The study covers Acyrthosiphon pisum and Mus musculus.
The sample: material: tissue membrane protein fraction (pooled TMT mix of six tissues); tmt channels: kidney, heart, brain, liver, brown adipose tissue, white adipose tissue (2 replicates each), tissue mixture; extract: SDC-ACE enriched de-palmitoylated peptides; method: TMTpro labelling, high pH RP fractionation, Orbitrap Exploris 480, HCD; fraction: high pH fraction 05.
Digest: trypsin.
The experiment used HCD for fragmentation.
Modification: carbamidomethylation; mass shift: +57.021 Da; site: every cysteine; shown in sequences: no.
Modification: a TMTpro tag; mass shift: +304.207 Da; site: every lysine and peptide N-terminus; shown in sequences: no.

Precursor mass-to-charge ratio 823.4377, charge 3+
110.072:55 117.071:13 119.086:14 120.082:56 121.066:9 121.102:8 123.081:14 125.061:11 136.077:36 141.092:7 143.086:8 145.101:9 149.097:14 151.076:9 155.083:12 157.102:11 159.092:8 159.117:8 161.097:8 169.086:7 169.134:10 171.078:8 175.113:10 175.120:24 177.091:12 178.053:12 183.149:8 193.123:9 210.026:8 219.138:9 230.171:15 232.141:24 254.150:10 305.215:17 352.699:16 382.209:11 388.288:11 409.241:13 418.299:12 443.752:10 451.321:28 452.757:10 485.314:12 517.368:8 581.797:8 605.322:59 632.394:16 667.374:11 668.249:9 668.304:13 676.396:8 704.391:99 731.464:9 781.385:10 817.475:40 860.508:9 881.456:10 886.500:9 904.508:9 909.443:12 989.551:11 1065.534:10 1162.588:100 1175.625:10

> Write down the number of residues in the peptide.
21 residues in total.

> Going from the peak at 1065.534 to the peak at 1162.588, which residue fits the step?
Observed difference: 97.054. Matching residue: proline (P). Residue mass: 97.053.

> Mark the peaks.
1162.588 y11; 704.391 b4; 605.322 b3; 120.082 immonium F; 817.475 b5; 232.141 y2; 175.120 y1; 305.215 tag ion; 668.304 y6; 155.083 int PG; 909.443 y8; 382.209 int PGVQ; 1065.534 y10; 781.385 y7; 254.150 int PGV; 1175.625 b9-H2O; 886.500 b6-H2O; 904.508 b6; 676.396 a4; 581.797 y11++

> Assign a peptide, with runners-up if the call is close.
DGQVISTSTLPGVQISFSDGR
Conf.: 99%

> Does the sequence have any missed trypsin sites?
There are none.

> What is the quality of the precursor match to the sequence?
Theoretical m/z = 823.4366, thus error = +1.4 ppm.